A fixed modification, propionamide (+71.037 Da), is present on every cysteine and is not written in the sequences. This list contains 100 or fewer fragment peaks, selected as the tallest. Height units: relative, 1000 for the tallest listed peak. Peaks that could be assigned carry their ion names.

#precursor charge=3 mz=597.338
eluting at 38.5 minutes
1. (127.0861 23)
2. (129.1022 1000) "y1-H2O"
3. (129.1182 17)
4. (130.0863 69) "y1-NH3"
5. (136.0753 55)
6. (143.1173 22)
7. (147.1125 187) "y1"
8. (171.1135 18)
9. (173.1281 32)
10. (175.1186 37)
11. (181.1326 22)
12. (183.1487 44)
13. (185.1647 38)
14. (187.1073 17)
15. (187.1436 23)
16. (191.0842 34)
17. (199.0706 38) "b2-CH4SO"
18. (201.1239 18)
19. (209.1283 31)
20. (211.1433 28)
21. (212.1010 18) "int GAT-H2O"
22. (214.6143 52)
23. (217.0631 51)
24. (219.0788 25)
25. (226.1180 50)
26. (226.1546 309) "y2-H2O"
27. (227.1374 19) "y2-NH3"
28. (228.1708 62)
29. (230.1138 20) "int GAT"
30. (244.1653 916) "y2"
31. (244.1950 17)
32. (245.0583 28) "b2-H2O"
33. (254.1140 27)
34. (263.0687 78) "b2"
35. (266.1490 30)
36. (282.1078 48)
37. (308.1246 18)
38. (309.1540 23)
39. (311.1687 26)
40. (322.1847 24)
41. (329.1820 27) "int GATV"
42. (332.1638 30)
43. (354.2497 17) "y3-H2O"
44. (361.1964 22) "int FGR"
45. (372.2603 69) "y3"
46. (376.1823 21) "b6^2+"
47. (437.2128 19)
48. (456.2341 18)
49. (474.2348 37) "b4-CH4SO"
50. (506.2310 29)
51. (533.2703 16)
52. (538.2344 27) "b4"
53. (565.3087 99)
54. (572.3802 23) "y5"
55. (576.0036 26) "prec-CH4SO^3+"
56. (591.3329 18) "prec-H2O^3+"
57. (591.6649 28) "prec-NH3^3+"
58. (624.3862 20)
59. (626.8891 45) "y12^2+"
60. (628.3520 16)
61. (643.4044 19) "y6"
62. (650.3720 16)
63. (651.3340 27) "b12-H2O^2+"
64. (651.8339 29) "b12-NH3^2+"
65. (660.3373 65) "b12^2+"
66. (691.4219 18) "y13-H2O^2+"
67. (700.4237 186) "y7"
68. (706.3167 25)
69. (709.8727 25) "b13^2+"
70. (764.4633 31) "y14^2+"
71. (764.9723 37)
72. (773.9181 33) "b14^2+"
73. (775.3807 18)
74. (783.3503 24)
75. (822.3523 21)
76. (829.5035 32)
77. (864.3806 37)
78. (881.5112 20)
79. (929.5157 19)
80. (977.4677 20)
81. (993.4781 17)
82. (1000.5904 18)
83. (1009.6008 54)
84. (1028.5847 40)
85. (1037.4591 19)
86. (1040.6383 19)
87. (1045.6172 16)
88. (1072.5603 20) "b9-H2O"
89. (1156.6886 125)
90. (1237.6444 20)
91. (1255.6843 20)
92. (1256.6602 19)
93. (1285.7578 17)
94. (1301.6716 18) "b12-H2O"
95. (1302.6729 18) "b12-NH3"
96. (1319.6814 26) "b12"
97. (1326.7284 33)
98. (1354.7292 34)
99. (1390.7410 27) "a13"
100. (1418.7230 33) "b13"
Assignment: M[+15.9949]DKFGRP[+15.9949]LLGATVKPK (uncertain, 60%)
Neutral mass: 1788.992 Da

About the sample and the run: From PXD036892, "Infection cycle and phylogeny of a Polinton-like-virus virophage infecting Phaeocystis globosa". Sample conditions: method: Q Exactive HF. The protein sample was treated with trypsin for digestion. Peptides were fragmented with HCD.